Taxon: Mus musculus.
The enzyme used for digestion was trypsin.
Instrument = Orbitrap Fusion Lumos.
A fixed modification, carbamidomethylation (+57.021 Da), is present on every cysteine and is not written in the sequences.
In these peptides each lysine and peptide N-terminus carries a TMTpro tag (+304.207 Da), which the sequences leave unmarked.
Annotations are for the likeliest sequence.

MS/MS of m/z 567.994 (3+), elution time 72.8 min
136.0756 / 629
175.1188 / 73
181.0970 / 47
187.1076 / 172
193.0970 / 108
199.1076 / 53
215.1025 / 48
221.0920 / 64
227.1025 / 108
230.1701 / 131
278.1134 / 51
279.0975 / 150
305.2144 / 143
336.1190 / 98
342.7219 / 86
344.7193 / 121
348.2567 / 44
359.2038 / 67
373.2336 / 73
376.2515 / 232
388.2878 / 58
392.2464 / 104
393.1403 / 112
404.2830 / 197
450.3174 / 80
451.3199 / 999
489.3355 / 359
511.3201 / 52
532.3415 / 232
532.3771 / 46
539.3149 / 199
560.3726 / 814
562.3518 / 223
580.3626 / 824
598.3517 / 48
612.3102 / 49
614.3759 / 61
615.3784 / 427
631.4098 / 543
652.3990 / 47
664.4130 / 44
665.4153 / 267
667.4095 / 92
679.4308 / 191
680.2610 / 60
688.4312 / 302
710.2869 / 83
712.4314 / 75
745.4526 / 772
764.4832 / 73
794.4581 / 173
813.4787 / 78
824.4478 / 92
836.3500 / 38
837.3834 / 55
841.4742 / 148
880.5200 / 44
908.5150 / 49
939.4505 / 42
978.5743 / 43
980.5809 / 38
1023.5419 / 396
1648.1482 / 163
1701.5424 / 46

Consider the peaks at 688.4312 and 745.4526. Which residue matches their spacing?
The match is glycine (G): gap 57.0214, residue mass 57.0215.

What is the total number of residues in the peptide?
11 amino acid residues.

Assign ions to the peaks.
451.3199,y1
580.3626,y2
679.4308,y3
794.4581,y4
376.2515,b1
489.3355,b2
560.3726,b3
631.4098,b4
688.4312,b5
745.4526,b6
908.5150,b7
1023.5419,b8
562.3518,y2-18
348.2567,a1
532.3771,a3
880.5200,a7
187.1076,DV-28 internal
193.0970,GY-28 internal
215.1025,DV internal
221.0920,GY internal
278.1134,GGY internal
279.0975,YD internal
336.1190,GYD internal
393.1403,GGYD internal
136.0756,imm Y
305.2144,whole tag

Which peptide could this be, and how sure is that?
ALAAGGYDVEK
Assignment confidence: 99%

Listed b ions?
b1, b2, b3, b4, b5, b6, b7 and b8.

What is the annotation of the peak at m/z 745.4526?
m/z 745.4526 is due to b6, that is, the first 6 residues (ALAAGG), charge 1+.

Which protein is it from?
Histone H1.5 (H1-5, P43276), residues 65 to 75; it is shared, with other genes numbering 1.